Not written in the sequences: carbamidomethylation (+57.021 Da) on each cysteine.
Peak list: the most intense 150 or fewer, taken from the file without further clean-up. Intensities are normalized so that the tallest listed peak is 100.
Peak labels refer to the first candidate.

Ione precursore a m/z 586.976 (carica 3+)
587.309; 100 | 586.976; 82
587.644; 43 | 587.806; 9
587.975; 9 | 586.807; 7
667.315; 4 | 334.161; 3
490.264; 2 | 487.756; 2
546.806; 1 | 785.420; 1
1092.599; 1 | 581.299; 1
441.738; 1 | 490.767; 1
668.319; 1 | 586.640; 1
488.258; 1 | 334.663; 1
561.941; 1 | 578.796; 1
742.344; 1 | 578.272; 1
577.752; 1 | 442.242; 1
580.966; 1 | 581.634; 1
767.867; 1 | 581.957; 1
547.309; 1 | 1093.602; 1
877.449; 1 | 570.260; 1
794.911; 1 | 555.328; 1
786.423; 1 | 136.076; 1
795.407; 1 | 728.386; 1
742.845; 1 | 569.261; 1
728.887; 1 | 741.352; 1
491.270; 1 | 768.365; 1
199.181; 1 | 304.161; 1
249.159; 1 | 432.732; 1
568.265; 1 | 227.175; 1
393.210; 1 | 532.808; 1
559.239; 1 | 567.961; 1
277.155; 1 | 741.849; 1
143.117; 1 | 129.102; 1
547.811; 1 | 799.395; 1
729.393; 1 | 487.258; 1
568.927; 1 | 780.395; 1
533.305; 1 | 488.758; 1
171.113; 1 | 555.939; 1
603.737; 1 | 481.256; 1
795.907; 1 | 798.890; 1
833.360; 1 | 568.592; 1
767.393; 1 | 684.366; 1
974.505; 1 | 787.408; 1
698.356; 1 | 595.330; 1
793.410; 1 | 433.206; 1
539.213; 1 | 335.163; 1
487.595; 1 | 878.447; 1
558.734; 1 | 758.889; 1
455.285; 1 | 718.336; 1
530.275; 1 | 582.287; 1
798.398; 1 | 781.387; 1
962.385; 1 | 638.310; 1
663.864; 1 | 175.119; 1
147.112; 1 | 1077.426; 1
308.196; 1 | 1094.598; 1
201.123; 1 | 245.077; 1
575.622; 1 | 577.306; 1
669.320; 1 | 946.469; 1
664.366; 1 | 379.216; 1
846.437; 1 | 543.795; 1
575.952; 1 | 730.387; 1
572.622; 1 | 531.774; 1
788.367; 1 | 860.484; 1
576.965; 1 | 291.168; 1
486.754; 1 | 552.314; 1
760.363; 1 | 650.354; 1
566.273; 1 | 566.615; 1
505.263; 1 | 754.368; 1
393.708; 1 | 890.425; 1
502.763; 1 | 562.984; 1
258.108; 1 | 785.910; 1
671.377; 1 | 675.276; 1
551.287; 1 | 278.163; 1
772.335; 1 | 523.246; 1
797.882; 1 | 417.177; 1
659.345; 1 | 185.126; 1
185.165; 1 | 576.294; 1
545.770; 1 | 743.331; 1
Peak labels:
175.119 y1
304.161 y2
433.206 y3
570.260 y4
667.315 y5
334.161 y5²⁺
780.395 y6
877.449 y7
974.505 y8
487.756 y8²⁺
730.387 y12²⁺
487.258 y12³⁺
794.911 y13²⁺
530.275 y13³⁺
171.113 b2
785.420 b7
393.210 b7²⁺
441.738 b8²⁺
490.264 b9²⁺
1092.599 b10
546.806 b10²⁺
595.330 b11²⁺
663.864 b12²⁺
728.386 b13²⁺
785.910 y13-H2O²⁺
568.265 b5-NH3
432.732 b8-H2O²⁺
481.256 b9-H2O²⁺
143.117 a2
580.966 parent-H2O³⁺
581.299 parent-NH3³⁺
586.976 parent³⁺
201.123 int LS
308.196 int PPL
334.663 y5²⁺ M+1
335.163 y5²⁺ M+2
393.708 b7²⁺ M+1
442.242 b8²⁺ M+1
487.595 y12³⁺ M+1
488.258 y8²⁺ M+1
488.758 y8²⁺ M+2
490.767 b9²⁺ M+1
491.270 b9²⁺ M+2
547.309 b10²⁺ M+1
547.811 b10²⁺ M+2
581.634 parent-NH3³⁺ M+1
587.309 parent³⁺ M+1
587.644 parent³⁺ M+2
587.975 parent³⁺ M+3
664.366 b12²⁺ M+1
668.319 y5 M+1
669.320 y5 M+2
728.887 b13²⁺ M+1
729.393 b13²⁺ M+2
786.423 b7 M+1
795.407 y13²⁺ M+1
795.907 y13²⁺ M+2
878.447 y7 M+1
1093.602 b10 M+1
1094.598 b10 M+2
Putative IDs: {"GLEERLSPPLPHEER": "99%"}
PTMs: none
Calculated mass: 1757.9060 Da
Cleavages seen: 10 of 14
Residues the ladder does not order: G1-L2, E4-S7

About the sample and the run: Recorded for this sample: run type: standard. Fragment ions were generated by HCD. Material: synthetic peptides.